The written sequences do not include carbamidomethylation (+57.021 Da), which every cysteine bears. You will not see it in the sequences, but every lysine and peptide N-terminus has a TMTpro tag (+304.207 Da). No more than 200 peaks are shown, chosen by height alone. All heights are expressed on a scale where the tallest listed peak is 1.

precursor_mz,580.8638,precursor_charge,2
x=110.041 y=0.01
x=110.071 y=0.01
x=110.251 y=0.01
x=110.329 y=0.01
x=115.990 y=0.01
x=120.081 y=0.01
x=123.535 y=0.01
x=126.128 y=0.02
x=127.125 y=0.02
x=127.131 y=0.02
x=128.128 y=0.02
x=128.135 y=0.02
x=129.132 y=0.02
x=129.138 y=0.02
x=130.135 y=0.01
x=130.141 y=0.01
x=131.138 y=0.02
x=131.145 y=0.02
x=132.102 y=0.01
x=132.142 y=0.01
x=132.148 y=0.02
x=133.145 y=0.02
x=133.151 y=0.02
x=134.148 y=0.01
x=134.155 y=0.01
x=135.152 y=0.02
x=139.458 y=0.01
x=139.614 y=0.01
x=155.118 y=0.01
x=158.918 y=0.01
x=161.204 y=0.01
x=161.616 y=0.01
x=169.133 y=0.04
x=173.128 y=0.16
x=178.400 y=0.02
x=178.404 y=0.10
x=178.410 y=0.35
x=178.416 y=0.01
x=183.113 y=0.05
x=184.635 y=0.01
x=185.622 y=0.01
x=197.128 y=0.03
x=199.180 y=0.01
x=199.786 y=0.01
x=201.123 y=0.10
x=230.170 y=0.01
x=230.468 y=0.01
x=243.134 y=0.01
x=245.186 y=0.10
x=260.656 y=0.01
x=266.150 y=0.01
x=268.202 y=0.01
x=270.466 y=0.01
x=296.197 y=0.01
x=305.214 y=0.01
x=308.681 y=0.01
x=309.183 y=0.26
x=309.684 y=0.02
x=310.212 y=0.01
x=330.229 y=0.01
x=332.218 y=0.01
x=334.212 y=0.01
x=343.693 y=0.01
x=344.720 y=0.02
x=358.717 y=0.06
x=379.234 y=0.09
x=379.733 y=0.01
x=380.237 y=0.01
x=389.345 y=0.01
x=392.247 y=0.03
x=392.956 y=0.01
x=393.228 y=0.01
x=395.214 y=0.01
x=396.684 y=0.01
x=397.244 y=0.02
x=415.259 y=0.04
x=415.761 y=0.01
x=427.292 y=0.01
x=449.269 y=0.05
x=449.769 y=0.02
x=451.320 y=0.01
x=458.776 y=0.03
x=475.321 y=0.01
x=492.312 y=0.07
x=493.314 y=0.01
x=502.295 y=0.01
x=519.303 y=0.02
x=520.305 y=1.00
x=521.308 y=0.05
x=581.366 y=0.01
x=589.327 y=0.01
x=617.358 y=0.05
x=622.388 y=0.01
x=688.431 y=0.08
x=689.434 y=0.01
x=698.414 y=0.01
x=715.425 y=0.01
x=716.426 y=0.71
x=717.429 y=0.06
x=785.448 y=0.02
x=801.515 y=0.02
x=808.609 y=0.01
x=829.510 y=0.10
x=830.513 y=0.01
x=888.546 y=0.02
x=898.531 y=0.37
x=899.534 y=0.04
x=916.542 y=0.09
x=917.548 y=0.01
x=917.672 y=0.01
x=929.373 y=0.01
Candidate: SGAPVLSLL 0.99
Mods: only the fixed ones; Monoisotopic mass: 1159.7137 Da; Error: -0.6 ppm; Cleavages seen: 7 of 8; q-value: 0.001; Protein match: Proteasomal ATPase-associated factor 1 (PAAF1, Q9BRP4); Measured neutral mass: 1159.713 Da
Fragment annotation: 126.128 tag reporter, 127.125 tag reporter, 127.131 tag reporter, 128.128 tag reporter, 128.135 tag reporter, 129.132 tag reporter, 129.138 tag reporter, 130.135 tag reporter, 130.141 tag reporter, 131.138 tag reporter, 131.145 tag reporter, 132.142 tag reporter, 132.148 tag reporter, 133.145 tag reporter, 133.151 tag reporter, 134.148 tag reporter, 134.155 tag reporter, 135.152 tag reporter, 169.133 int(PV-CO), 173.128 int(LS-CO), 183.113 int(LS-H2O), 197.128 int(PV), 201.123 int(LS), 245.186 y2, 305.214 cleaved tag, 310.212 int(PVL), 332.218 y3, 392.247 b1, 397.244 int(PVLS), 427.292 y4-H2O, 449.269 b2, 492.312 a3, 493.314 a3 isotope, 502.295 b3-H2O, 520.305 b3, 521.308 b3 isotope, 617.358 b4, 688.431 a5, 689.434 a5 isotope, 698.414 b5-H2O, 716.426 b5, 717.429 b5 isotope, 801.515 a6, 829.510 b6, 830.513 b6 isotope, 888.546 a7, 898.531 b7-H2O, 899.534 b7-H2O isotope, 916.542 b7, 917.548 b7 isotope

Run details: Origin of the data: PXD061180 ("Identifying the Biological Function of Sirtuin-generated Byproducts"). The sample analysed here came from Homo sapiens. Peptides were produced with trypsin as the protease. Setup: Orbitrap Fusion Lumos, HCD.